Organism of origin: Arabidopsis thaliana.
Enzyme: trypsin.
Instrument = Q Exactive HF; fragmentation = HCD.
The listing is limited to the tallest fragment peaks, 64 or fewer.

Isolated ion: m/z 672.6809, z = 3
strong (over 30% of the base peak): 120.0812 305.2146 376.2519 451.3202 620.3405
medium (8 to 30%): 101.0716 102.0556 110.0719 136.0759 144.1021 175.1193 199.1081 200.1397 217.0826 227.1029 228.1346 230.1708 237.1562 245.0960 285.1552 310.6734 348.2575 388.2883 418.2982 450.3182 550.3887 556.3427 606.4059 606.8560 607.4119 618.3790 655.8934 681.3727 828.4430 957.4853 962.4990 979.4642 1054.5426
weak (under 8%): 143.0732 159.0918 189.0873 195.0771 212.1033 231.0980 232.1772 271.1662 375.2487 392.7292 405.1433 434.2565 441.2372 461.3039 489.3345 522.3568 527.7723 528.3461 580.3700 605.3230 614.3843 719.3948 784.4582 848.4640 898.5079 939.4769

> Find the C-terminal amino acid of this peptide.
Aspartate (D)

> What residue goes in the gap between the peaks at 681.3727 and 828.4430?
The residue mass of phenylalanine (F) is 147.0684, which matches the gap of 147.0703.

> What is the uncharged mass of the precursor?
In daltons, 2015.021, from (m/z − 1.00728) × 3.

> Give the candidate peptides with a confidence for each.
[TMTpro]-APM[Oxidation]IDNPEFK[TMTpro]DD (prob. 99%)

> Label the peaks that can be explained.
102.06 Imm-E; 120.08 Imm-F; 305.21 cleaved tag; 348.26 a1; 376.25 b1; 527.77 y6(2+); 556.34 b3-CH4SO; 620.34 b3; 681.37 y3; 784.46 b5-CH4SO; 828.44 y4; 939.48 y5-H2O; 957.49 y5; 962.50 b6; 1054.54 y6

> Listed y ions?
y3, y4, y5 and y6.